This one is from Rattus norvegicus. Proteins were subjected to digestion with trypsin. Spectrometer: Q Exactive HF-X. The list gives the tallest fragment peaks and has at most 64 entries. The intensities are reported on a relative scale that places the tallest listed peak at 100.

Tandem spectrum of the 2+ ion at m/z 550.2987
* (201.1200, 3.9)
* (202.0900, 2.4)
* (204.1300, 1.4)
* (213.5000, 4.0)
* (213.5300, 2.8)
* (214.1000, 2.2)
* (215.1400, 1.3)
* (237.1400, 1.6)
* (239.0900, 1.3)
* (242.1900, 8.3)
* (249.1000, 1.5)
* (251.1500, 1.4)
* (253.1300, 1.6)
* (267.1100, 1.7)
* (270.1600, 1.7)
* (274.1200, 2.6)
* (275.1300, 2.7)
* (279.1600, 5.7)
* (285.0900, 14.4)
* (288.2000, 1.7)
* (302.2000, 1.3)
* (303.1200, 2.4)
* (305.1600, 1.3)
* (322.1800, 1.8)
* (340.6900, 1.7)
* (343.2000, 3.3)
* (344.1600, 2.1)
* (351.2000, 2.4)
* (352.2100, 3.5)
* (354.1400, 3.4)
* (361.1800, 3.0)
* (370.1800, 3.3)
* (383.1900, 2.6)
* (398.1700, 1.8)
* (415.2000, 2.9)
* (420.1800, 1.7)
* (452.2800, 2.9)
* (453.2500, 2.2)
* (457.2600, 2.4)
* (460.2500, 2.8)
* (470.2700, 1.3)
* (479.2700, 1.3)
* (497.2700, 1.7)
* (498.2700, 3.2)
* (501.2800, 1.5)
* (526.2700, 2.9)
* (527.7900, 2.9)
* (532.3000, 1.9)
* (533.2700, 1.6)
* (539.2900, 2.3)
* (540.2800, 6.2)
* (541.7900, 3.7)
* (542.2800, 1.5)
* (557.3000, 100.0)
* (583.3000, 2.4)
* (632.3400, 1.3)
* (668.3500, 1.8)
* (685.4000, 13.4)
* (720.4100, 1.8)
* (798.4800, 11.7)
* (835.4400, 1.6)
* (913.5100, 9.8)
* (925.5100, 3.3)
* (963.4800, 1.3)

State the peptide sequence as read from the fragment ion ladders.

The uncharged mass of the precursor at m/z 550.2987 (2+) is 1098.583 Da.

y ladder (C-terminus first), start = water + proton (19.018):
y(n) 361.1800: +342.1622 = a mass that would fit R + W
y(n) 460.2500: +99.0700 = V
y(n) 557.3000: +97.0500 = P
y(n) 685.4000: +128.1000 = K
y(n) 798.4800: +113.0800 = L/I
y(n) 913.5100: +115.0300 = D
The last y ion falls 186.08 short of MH+, which corresponds to W

So far the sequence reads WDLKPV[342.1622], with masses in place of the unread parts. Mass does not tell L from I, so L stands for either.

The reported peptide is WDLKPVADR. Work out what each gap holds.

ADR weighs 342.165, for the gap of 342.1622.
Total: 1098.582 Da calculated, 1098.583 Da from the precursor.

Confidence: very strong, 99%
Annotated peaks:
y5: 557.3000
y6: 685.4000
y7: 798.4800
y8: 913.5100
y5-NH3: 540.2800
y5++: 279.1600
parent-NH3++: 541.7900
y6++: 343.2000
y3: 361.1800
b4-NH3: 526.2700
b3: 415.2000
y4: 460.2500
a2: 274.1200
internal PVAD: 383.1900
y8++: 457.2600
y5-H2O: 539.2900
y3-NH3: 344.1600